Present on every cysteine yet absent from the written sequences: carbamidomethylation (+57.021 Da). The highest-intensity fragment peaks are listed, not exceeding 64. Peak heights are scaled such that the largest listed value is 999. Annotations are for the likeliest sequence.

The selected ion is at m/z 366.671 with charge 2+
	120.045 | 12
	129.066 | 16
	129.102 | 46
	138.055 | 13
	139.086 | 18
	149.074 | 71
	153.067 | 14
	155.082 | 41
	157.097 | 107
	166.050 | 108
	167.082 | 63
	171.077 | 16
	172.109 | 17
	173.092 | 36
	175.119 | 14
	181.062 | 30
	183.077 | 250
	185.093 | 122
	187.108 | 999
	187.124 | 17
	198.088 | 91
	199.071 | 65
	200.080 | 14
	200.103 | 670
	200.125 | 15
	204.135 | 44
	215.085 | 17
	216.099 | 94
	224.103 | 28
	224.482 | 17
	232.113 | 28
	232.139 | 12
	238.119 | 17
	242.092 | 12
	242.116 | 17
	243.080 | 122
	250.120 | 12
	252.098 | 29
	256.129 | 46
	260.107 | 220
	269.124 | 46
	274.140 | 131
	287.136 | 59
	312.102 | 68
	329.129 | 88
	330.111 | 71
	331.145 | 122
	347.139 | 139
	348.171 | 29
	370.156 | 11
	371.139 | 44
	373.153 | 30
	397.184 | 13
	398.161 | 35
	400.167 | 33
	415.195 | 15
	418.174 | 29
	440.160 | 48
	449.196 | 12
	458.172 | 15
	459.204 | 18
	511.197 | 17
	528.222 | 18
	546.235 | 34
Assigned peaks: 157.097 internal SP-CO | 167.082 internal SP-H2O | 172.109 a2+ | 183.077 b2-NH3+ | 185.093 internal SP | 187.108 y2+ | 198.088 internal QS-H2O | 200.103 b2+ | 216.099 internal QS | 232.113 internal QM-CO | 256.129 y3-H2O+ | 260.107 internal QM | 274.140 y3+ | 329.129 internal MQS-H2O | 331.145 b3+ | 347.139 internal MQS | 459.204 b4+ | 528.222 b5-H2O+ | 546.235 b5+
Top hit: AQMQSPA 90%
PTMs: none | Formula: C29H49N9O11S | Theoretical neutral mass: 731.3272 Da | Intensity explained: 69% | Bond coverage: 4 of 6 | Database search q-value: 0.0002 | Species: Homo sapiens | Neutral mass: 731.327 Da | Residues the ladder does not order: A1-Q2, P6-A7

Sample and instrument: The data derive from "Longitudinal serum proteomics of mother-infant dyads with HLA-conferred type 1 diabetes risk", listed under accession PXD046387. Organism(s): Homo sapiens. Serum proteomes were profiled longitudinally in mother-infant dyads with HLA-conferred type 1 diabetes susceptibility, where infants were weaned to extensively hydrolyzed or regular infant formula. Maternal samples were taken in pregnancy, at delivery and postpartum, and infant samples from cord blood onward, to study feeding effects, dyad correlations and perinatal and age-related changes. Conditions of this sample: material: serum; clinical group: HLA-conferred type 1 diabetes risk. Proteins were subjected to digestion with trypsin. Precursors were fragmented using HCD; instrument: Q Exactive HF.